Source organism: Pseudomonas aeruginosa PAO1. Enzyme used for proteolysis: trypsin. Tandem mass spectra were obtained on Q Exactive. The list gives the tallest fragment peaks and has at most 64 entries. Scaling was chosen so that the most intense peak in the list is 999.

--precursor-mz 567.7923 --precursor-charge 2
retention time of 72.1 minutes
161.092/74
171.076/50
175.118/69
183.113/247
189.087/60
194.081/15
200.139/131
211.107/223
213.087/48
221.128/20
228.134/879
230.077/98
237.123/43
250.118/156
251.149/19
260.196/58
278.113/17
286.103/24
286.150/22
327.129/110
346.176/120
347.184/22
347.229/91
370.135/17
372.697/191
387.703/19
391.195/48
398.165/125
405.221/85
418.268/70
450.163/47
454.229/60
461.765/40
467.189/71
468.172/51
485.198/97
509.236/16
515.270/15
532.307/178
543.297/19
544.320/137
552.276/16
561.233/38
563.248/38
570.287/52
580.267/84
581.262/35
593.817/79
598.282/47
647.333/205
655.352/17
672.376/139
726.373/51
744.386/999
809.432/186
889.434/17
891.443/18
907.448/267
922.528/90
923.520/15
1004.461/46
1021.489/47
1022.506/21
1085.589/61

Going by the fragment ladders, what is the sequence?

The precursor appears at m/z 567.7923 with charge 2+; its neutral mass is 1133.570 Da.

The y ladder begins at 19.018 (water plus a proton) and is read from the C-terminus:
y2 260.196: +241.178 = a gap consistent with K + L/I
y3 347.229: +87.033 = S
y4 418.268: +71.039 = A
y5 532.307: +114.039 = N
y6 647.333: +115.026 = D
y7 744.386: +97.053 = P
y8 907.448: +163.062 = Y
y9 1021.489: +114.041 = N
Remainder from the last y ion to MH+: 113.09 = L/I

The b-ion series, read from the N-terminus, with a start of 1.007 (one proton):
b2 228.134: +227.127 = a gap consistent with A + R, or L/I + N, or Q + V
b3 391.195: +163.061 = Y

These steps get as far as LNYPDNAS<gap 241.178>, leaving the gaps open. Each L may be isoleucine.

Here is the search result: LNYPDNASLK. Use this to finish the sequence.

Gap 241.178 -> LK (241.179)
Whole peptide: calculated 1133.572 Da, measured 1133.570.

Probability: 99%
Matched peaks: 200.14: a_2, 211.11: b_2-NH3, 213.09: internal-PD, 228.13: b_2, 230.08: internal-DN, 250.12: internal-NY-CO, 260.20: y_2, 278.11: internal-NY, 327.13: internal-PDN, 347.23: y_3, 372.70: y_7++, 391.20: b_3, 398.17: internal-PDNA, 418.27: y_4, 454.23: y_8++, 485.20: internal-PDNAS, 532.31: y_5, 598.28: internal-PDNASL, 647.33: y_6, 726.37: y_7-H2O, 744.39: y_7, 889.43: y_8-H2O, 907.45: y_8, 1004.46: y_9-NH3, 1021.49: y_9
Probably co-isolated: STDNVTYLHQGIAQR (3+), giving 175.12: y_1, 189.09: b_2, 544.32: y_5, 672.38: y_6, 809.43: y_7, 1085.59: y_9